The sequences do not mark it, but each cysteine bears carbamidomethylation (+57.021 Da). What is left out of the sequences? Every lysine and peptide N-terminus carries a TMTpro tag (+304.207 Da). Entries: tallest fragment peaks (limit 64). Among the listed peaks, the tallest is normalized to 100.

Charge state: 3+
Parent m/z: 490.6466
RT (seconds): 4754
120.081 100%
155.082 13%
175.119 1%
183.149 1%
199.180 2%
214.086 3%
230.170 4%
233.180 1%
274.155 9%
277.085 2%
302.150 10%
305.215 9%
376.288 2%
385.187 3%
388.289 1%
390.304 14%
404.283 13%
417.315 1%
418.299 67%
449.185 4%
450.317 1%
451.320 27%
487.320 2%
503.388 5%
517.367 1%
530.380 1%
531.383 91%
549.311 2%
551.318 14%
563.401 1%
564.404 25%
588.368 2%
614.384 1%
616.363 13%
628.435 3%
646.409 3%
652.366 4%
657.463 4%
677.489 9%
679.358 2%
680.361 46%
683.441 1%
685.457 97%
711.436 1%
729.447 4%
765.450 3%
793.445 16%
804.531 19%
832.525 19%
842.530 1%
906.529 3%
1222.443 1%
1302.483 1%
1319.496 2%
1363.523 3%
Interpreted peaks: 451.320 (y1 +K), 564.404 (y2 +L), 677.489 (y3 +L), 404.283 (b1 +V), 551.318 (b2 +M[Oxidation]), 680.361 (b3 +E), 793.445 (b4 +L), 906.529 (b5 +L), 487.320 (b2-CH4SO), 616.363 (b3-CH4SO), 729.447 (b4-CH4SO), 842.530 (b5-CH4SO), 376.288 (a1), 652.366 (a3), 765.450 (a4), 305.215 (cleaved tag)
Possible identities:
* VM[Oxidation]ELLLK [strong, 95%]
* VM[Oxidation]EIILK [very weak, 5%]
These differ only by I and L, which have the same mass.
Mods: oxidation on M2; Calculated mass: 1468.9184 Da; Share of listed intensity explained: 28%; Backbone bonds with an ion: 6 of 6; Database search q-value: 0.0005; Neutral mass: 1468.918 Da; Order not shown by the fragments: none

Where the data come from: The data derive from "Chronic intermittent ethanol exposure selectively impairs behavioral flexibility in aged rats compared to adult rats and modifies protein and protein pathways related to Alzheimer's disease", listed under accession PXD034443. Sample organism: Rattus norvegicus. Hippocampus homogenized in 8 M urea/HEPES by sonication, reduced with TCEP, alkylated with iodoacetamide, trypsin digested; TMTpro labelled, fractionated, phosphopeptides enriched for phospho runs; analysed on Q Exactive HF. Sample details: material: hippocampus; time: young adult (8 weeks old at start); tmt mix: ethanol gavage and water gavage rats; fraction: 12. Cleaved with trypsin. Tandem mass spectra were obtained on Q Exactive HF.